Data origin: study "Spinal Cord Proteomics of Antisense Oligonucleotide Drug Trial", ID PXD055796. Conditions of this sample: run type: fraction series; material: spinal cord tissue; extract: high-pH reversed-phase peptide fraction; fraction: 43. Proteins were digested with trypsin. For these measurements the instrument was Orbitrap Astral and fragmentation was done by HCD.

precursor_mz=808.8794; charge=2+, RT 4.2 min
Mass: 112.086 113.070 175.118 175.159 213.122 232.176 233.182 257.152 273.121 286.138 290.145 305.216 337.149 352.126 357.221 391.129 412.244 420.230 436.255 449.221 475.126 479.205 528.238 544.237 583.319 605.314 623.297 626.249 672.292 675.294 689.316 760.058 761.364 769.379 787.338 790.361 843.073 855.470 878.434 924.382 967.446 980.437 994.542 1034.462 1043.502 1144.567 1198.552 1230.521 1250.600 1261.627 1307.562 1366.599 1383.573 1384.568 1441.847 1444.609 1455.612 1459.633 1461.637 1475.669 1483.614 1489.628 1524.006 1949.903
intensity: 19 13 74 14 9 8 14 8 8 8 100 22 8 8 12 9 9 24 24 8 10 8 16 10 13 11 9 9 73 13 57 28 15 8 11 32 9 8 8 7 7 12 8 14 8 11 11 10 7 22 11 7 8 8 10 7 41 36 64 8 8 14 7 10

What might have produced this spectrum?
1. [+304.2071]-MFTEDQGVDDR (99%)

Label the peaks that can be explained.
- 112.09: immonium R-17
- 175.12: y1
- 273.12: y2-17
- 290.15: y2
- 305.22: tag ion
- 436.26: b1
- 544.24: y5-17
- 583.32: b2
- 672.29: y6-17
- 689.32: y6

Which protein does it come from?
Nuclear autoantigen Sp-100 (SP100, P23497), residues 37 to 47.

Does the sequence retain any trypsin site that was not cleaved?
Missed cleavages: none.

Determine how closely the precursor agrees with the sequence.
Error -1.9 ppm vs. calculated m/z 808.8809.

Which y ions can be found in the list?
y1, y2 and y6.